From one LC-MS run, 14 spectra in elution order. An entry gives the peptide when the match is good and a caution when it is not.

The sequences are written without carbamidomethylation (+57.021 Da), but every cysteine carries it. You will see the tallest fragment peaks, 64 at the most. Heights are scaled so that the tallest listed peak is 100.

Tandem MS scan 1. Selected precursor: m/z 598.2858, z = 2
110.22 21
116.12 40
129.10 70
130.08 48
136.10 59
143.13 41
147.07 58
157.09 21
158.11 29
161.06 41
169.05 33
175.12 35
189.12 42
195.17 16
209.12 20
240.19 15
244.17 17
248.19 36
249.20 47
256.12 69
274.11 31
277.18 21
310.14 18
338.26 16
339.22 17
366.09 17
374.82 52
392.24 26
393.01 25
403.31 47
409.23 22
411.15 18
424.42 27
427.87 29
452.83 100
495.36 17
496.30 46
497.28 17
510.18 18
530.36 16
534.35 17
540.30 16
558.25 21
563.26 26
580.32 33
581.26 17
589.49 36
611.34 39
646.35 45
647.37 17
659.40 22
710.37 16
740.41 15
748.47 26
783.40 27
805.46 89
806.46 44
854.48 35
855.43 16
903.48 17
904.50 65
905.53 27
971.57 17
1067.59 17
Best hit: AGYVTDDLGER [75%]
Measured neutral mass: 1194.557 Da
Assigned peaks:
452.83	y8(2+)
805.46	y7
129.10	b2
904.50	y8
136.10	immonium Y
403.31	y7(2+)
806.46	y7+i
175.12	y1
274.11	b3-18
158.11	y1-17
905.53	y8+i
157.09	y1-18
534.35	y9(2+)
1067.59	y9

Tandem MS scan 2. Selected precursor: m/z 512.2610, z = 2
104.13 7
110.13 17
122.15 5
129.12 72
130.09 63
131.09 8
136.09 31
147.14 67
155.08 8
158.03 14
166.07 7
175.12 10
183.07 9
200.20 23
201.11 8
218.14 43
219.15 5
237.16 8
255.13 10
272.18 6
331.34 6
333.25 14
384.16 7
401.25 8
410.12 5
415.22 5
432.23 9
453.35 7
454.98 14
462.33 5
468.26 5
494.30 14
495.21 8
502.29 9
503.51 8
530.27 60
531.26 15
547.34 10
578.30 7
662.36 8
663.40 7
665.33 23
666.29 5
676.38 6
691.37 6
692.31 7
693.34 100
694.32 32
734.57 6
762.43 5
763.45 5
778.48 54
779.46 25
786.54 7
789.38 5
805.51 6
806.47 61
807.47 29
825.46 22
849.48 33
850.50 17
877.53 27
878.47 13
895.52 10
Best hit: DREEYLAK [90%]
PTMs: none | Monoisotopic mass: 1022.5033 Da | Explained intensity: 59% | Cleavages seen: 7 of 7 | Measured neutral mass: 1022.507 Da
Assigned peaks:
693.34	b5
129.12	y1-18
147.14	y1
806.47	b6
530.27	b4
218.14	y2
694.32	b5+i
136.09	immonium Y
807.47	b6+i
877.53	b7
200.20	y2-18
665.33	a5
531.26	b4+i
454.98	y7(2+)
494.30	y4
878.47	b7+i
255.13	b2-17
502.29	a4
401.25	b3
384.16	b3-17
676.38	b5-17
331.34	y3
272.18	b2
789.38	b6-17

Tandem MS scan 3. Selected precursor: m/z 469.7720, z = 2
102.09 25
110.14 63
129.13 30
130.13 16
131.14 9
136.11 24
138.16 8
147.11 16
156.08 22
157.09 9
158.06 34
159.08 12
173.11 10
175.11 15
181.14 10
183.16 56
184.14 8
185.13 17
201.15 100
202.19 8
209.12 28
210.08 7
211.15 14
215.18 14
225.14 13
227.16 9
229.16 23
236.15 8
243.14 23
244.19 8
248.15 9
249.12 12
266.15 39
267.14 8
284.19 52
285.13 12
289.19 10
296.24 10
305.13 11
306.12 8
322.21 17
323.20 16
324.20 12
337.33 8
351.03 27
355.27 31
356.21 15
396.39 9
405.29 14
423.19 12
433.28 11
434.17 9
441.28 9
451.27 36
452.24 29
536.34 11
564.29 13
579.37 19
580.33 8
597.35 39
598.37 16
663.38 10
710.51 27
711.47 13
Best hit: EVIELAHK [95%]
PTMs: none | Monoisotopic mass: 937.5233 Da | Explained intensity: 46% | Cleavages seen: 6 of 7 | Measured neutral mass: 937.529 Da
Assigned peaks:
201.15	a2
110.14	immonium H
284.19	y2
597.35	y5
266.15	y2-18
451.27	y4-17
355.27	y3
129.13	y1-18
710.51	y6
102.09	a1
229.16	b2
579.37	y5-18
147.11	y1
598.37	y5+i
405.29	y7(2+)
211.15	b2-18
711.47	y6+i

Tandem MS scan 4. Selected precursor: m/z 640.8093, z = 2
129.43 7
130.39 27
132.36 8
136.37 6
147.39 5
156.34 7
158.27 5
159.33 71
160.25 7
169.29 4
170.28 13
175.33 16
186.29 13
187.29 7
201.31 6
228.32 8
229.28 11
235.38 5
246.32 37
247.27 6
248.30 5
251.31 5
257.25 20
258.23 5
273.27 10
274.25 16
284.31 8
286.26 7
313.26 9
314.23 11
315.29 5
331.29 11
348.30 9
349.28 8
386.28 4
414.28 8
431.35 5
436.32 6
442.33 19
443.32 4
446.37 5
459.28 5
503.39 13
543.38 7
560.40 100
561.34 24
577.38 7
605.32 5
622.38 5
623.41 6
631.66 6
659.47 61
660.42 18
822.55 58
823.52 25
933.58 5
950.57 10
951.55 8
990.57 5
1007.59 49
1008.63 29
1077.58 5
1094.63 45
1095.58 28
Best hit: no confident match
Measured neutral mass: 1279.604 Da

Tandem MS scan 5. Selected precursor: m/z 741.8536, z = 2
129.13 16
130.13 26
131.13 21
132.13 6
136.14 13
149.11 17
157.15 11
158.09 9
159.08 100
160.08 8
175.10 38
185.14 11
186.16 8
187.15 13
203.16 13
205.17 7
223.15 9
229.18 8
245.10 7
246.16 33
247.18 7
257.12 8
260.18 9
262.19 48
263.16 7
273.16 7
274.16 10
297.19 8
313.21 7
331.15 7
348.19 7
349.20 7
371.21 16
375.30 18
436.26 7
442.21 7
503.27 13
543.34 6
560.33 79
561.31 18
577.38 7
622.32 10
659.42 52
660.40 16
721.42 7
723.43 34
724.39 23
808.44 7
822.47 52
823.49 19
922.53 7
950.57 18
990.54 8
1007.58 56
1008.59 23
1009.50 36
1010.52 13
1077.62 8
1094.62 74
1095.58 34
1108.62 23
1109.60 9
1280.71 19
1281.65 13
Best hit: FNIVSNSVTCEGR [98%]
PTMs: only the fixed ones | Monoisotopic mass: 1481.6933 Da | Explained intensity: 26% | Cleavages seen: 8 of 12 | Measured neutral mass: 1481.693 Da
Assigned peaks:
659.42	y12-18(2+)
262.19	b2
175.10	y1
1009.50	y9
1108.62	y10
375.30	b3
561.31	b5
1010.52	y9+i
503.27	y4-18
157.15	y1-18
622.32	y5
1109.60	y10+i
922.53	y8
721.42	y6
245.10	b2-17
808.44	y7
543.34	b5-18

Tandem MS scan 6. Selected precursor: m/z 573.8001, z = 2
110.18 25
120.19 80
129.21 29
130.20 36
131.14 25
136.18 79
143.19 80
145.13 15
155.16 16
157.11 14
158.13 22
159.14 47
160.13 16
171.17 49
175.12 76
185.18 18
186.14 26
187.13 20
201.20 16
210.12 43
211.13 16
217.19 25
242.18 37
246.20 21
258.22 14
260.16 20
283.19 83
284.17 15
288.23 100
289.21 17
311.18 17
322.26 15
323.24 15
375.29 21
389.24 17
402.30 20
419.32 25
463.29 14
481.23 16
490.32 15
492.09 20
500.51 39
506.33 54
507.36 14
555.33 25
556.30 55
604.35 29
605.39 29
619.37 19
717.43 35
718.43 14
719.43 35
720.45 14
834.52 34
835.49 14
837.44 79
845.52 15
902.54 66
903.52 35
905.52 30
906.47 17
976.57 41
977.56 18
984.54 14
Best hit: GIAADNVSPFR [99%]
PTMs: none | Monoisotopic mass: 1145.5829 Da | Explained intensity: 36% | Cleavages seen: 9 of 10 | Measured neutral mass: 1145.586 Da
Assigned peaks:
143.19	a2
120.19	immonium F
175.12	y1
506.33	y4
171.17	b2
976.57	y9
242.18	b3
719.43	y6
834.52	y7
905.52	y8
605.39	y5
419.32	y3
158.13	y1-17
402.30	y3-17
977.56	y9+i
906.47	y8+i
322.26	y2
157.11	y1-18
720.45	y6+i
835.49	y7+i
507.36	y4+i

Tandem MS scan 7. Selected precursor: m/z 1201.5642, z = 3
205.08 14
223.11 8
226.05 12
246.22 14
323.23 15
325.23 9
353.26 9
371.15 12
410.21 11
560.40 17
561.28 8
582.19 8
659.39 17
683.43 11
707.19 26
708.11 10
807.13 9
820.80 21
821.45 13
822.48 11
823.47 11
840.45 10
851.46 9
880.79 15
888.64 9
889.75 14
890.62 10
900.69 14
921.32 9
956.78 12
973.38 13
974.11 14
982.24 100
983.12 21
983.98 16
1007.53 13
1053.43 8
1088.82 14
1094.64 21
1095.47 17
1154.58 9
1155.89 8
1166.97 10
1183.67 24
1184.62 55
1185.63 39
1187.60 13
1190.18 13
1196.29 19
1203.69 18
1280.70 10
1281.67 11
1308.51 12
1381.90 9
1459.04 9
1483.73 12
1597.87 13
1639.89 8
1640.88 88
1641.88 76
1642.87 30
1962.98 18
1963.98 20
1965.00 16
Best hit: unknown
Measured neutral mass: 3601.671 Da

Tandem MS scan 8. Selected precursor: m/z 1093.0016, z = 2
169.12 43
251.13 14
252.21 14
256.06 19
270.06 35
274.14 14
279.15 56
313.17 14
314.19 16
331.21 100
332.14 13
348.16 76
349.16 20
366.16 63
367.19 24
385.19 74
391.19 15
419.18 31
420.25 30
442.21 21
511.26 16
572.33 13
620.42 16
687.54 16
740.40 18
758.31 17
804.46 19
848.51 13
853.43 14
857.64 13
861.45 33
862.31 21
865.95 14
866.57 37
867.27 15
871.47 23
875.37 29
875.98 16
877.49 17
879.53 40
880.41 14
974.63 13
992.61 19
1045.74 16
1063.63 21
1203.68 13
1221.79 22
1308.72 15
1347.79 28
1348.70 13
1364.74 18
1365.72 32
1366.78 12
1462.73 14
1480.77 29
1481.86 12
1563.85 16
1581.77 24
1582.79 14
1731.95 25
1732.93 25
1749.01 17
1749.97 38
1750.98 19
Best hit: no reliable match
Measured neutral mass: 2183.989 Da

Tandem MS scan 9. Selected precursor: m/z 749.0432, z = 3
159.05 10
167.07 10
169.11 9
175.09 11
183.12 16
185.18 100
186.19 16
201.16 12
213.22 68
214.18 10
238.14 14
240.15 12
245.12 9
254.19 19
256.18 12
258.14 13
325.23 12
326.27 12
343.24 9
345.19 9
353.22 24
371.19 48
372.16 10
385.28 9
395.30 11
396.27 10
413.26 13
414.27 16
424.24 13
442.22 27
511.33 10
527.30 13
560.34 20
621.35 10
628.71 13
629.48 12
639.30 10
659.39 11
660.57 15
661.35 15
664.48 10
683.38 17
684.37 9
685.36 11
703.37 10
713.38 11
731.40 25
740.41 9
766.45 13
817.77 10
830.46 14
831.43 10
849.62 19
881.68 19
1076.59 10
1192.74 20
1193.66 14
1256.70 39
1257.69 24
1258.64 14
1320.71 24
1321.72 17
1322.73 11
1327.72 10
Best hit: no reliable match
Measured neutral mass: 2244.108 Da

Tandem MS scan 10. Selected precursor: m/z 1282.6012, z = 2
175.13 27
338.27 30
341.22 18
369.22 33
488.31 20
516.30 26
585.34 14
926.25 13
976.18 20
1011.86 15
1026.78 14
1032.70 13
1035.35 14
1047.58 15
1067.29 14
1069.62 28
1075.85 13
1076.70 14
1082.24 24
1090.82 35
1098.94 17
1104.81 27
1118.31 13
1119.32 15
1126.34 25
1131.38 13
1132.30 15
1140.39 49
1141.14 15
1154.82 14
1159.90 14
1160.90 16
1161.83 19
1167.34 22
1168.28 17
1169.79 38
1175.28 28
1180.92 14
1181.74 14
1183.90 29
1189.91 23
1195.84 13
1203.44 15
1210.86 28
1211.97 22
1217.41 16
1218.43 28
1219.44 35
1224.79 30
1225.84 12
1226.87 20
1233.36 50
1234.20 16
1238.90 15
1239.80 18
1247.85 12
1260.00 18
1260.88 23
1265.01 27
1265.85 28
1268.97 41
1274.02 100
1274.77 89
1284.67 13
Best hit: no peptide assigned
Measured neutral mass: 2563.188 Da

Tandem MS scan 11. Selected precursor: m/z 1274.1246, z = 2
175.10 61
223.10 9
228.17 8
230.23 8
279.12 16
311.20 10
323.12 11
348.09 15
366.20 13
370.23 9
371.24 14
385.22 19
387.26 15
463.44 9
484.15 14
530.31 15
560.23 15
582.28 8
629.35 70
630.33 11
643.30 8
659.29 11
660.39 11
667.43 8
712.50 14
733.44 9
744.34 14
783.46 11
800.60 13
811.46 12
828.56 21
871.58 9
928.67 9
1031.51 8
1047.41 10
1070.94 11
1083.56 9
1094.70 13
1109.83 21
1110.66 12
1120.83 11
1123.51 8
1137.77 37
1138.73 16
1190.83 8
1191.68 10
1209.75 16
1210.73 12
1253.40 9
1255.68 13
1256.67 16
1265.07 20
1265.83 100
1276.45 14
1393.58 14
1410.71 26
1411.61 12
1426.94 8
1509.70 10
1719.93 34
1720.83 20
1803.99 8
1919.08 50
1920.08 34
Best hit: RIMEAAGVPIVPGYYGEDQNPDR [90%]
PTMs: none | Monoisotopic mass: 2546.2224 Da | Explained intensity: 51% | Cleavages seen: 9 of 22 | Measured neutral mass: 2546.235 Da
Assigned peaks:
629.35	y5
175.10	y1
1919.08	b18
1137.77	b11
1719.93	y15
1920.08	b18+i
1410.71	y12
828.56	b8
1720.83	y15+i
1265.07	prec-18(2+)
1138.73	b11+i
1256.67	y10
387.26	y3
530.31	b4
1393.58	y12-17
712.50	b7-17
744.34	y6
800.60	a8
1411.61	y12+i
811.46	b8-17
630.33	y5+i
1509.70	y13
370.23	y3-17
1803.99	b17
1426.94	a14

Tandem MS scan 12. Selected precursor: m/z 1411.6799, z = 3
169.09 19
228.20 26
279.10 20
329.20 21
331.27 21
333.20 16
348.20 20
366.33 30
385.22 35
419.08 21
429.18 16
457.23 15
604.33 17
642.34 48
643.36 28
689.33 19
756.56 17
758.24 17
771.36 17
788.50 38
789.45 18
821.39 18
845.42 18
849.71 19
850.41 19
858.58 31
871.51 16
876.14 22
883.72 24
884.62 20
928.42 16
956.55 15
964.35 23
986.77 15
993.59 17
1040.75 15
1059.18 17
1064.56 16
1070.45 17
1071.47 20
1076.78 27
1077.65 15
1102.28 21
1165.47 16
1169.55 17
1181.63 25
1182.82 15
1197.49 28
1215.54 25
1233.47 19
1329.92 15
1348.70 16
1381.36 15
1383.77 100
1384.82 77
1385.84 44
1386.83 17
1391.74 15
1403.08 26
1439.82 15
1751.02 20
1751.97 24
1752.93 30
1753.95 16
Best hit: unassigned
Measured neutral mass: 4232.018 Da

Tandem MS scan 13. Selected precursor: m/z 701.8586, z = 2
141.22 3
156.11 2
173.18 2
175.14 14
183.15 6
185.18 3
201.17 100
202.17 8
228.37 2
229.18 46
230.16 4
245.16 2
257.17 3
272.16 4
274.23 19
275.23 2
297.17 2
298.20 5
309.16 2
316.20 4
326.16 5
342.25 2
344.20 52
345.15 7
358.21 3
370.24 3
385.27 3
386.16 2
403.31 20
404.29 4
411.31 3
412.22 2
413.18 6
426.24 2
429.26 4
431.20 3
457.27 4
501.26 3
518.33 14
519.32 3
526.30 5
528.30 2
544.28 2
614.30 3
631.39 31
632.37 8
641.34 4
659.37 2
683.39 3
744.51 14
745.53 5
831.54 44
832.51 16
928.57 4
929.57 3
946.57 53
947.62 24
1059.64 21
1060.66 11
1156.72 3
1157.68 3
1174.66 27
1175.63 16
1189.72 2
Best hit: EVEAVMQQLEAR [35%]
Measured neutral mass: 1401.703 Da
Assigned peaks:
201.17	a2
229.18	b2
1174.66	y10
1175.63	y10+i
744.51	y6
175.14	y1
745.53	y6+i
429.26	b4
641.34	b6-18
411.31	b4-18
1156.72	y10-18
528.30	b5
659.37	b6

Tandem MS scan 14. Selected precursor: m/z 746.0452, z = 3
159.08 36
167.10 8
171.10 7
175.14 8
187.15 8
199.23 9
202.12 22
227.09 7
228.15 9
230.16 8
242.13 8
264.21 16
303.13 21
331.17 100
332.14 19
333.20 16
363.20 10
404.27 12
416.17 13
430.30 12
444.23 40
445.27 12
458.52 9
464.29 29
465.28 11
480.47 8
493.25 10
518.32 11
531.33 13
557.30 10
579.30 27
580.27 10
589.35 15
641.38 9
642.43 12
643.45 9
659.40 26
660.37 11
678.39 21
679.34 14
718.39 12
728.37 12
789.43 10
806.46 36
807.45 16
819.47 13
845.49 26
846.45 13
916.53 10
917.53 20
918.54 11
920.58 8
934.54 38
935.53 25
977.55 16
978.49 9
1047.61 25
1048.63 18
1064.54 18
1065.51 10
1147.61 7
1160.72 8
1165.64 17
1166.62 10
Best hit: none found
Measured neutral mass: 2235.114 Da

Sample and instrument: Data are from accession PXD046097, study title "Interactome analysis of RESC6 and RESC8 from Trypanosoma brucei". Sample from Trypanosoma brucei. The sample: strain: procyclic form 29-13; material: mitochondrial extract; extract: streptavidin pulldown of biotinylated proteins; genotype: RESC6-TurboID, RESC14 RNAi. The proteins were cleaved with trypsin. Instrument = Orbitrap Fusion Lumos; fragmentation = HCD. Expect fragment mass errors of up to 0.5 m/z.